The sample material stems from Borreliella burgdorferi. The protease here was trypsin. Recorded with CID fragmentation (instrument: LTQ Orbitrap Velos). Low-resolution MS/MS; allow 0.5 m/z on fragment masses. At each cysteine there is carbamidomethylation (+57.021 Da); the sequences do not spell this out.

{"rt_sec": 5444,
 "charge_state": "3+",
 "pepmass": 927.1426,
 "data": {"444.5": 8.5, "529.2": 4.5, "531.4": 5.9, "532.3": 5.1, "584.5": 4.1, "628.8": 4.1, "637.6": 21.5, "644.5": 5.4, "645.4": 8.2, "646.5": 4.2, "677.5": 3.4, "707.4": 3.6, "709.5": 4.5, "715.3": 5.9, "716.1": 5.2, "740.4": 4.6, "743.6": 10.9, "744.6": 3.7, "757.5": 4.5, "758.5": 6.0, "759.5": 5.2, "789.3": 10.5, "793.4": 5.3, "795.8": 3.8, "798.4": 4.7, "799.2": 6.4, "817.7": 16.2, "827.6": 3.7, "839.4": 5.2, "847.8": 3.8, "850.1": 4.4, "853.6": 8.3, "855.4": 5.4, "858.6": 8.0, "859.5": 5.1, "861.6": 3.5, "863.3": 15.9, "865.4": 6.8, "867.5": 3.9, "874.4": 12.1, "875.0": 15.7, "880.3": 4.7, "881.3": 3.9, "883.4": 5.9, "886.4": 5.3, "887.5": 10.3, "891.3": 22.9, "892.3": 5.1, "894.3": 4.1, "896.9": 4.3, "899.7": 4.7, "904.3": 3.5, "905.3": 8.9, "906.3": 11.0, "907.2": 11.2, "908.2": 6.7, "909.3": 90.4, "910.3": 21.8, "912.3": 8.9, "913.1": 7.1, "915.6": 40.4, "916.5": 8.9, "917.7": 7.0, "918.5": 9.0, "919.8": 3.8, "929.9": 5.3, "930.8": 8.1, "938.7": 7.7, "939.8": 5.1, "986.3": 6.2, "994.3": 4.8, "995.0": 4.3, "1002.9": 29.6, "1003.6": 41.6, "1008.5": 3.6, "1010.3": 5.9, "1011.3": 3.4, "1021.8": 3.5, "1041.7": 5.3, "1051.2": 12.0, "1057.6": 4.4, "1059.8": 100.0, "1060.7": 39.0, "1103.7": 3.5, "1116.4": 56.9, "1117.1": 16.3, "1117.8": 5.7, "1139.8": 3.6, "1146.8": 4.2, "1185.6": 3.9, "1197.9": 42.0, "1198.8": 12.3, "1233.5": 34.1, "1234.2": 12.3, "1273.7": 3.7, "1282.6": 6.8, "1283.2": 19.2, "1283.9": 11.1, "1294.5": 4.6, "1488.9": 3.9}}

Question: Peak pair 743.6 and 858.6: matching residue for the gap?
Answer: The observed gap, 115.0, agrees with the residue mass of aspartate (D), 115.0.

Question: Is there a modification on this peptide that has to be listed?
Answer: Modifications to report: none.

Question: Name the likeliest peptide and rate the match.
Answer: QSVAYILEQNGFGVSEAKDGLEGVLR [near certain]

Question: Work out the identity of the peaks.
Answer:
  444.5 y4
  743.6 y7
  858.6 y8
  1057.6 y10
  1273.7 y12
  637.6 y12++
  789.3 y15++
  817.7 y16++
  874.4 y17++
  938.7 y18++
  1002.9 y19++
  1059.8 y20++
  1116.4 y21++
  1197.9 y22++
  1233.5 y23++
  1283.2 y24++
  904.3 b8
  645.4 b6-NH3
  887.5 b8-NH3
  1185.6 b11-H2O
  646.5 b6-NH3 isotope
  744.6 y7 isotope
  859.5 y8 isotope

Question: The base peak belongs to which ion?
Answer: That peak, m/z 1059.8, is y20++: the last 20 residues (LEQNGFGVSEAKDGLEGVLR), charge 2+.